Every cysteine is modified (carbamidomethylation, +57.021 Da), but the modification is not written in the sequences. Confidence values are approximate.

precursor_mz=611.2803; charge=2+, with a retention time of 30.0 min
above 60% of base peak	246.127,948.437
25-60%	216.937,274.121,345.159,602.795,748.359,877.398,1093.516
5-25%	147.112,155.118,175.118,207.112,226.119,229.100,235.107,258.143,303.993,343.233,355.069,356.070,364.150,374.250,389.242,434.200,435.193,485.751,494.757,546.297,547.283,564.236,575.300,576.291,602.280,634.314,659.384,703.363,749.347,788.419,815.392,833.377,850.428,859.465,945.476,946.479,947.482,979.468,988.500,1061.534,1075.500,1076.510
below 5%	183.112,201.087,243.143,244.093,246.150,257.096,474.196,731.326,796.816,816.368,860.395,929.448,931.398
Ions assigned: 175.118 -> y1, 201.087 -> int(AE), 244.093 -> int(EN), 246.127 -> a2, 258.143 -> int(SLG), 274.121 -> b2, 345.159 -> b3, 434.200 -> y4, 474.196 -> b4, 547.283 -> y5, 602.280 -> parent-H2O++, 634.314 -> y6, 731.326 -> y7-NH3, 748.359 -> y7, 877.398 -> y8, 948.437 -> y9
Putative IDs:
#1 CLAENSLGSDR (0.99)
Formula: C47H80N16O20S
Backbone bonds with an ion: 7 of 10
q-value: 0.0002
From protein: Neural cell adhesion molecule L1 (L1CAM, A0A3Q1MLS9)
Residues: 450-460
Neutral mass: 1220.546 Da
Further peaks fit a co-eluting peptide: KNEFQGELEK/2 at m/z 611.31, with 147.112 -> y1, 243.143 -> b2, 389.242 -> y3, 575.300 -> y5, 703.363 -> y6, 833.377 -> b7, 850.428 -> y7, 979.468 -> y8, 1075.500 -> b9, 1093.516 -> y9

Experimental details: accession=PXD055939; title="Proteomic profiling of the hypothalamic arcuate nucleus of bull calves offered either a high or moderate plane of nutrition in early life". This one is from Bos taurus. The study asks how a high versus moderate plane of nutrition from 2 to 12 weeks of age affects the proteome of the hypothalamic arcuate nucleus in dairy bull calves, in the context of earlier reproductive development. Arcuate nucleus tissue was collected at 12 weeks of age from calves in both diet groups and analysed by label-free proteomics, alongside miRNA and mRNA sequencing. Sample conditions: material: hypothalamic arcuate nucleus. The proteins had been digested by trypsin. The mass spectrometer used was Q Exactive HF, with HCD as the fragmentation method.